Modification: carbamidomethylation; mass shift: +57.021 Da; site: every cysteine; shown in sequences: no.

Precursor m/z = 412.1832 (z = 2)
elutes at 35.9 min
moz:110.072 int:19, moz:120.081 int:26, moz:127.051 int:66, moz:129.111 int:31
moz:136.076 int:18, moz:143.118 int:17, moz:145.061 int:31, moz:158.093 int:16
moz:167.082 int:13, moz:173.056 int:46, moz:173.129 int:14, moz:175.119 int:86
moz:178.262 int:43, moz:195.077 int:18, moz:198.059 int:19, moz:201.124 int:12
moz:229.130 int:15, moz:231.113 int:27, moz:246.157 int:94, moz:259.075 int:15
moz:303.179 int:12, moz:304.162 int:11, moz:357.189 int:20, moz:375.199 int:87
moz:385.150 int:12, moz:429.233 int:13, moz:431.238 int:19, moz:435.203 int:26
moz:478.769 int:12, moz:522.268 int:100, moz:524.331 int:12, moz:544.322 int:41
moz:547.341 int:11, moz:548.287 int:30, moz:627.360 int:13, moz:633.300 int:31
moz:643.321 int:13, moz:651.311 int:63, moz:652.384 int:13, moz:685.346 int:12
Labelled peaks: y1 (175.119), y2 (246.157), y3 (375.199), y4 (522.268), y5 (651.311), b2 (173.056), y1-NH3 (158.093), y2-NH3 (229.130), y3-H2O (357.189), y5-H2O (633.300), a2 (145.061), immonium F (120.081)
Peptide matches:
- GDEFEAR (confident, 99%)
Precursor error: +1.3 ppm
Protein match: DNA topoisomerase 1 (topA, Q2K9P9)
Position in protein: 204-210
Measured neutral mass: 822.352 Da

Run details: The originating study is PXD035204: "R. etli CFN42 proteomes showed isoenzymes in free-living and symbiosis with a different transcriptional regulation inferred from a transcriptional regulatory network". Sample from Rhizobium etli CFN 42. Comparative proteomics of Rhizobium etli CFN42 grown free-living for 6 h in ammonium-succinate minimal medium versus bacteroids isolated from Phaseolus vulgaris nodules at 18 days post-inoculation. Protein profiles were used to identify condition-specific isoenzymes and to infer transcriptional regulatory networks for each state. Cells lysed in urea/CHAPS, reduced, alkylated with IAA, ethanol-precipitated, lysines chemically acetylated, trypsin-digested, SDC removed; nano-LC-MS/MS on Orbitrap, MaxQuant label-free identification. The sample: strain: CFN42; material: free-living cells; setting: free-living culture; time: 6 h growth; medium: minimal medium with ammonium chloride and succinate. Digestion enzyme: trypsin. The instrument was LTQ, and the fragmentation method was HCD.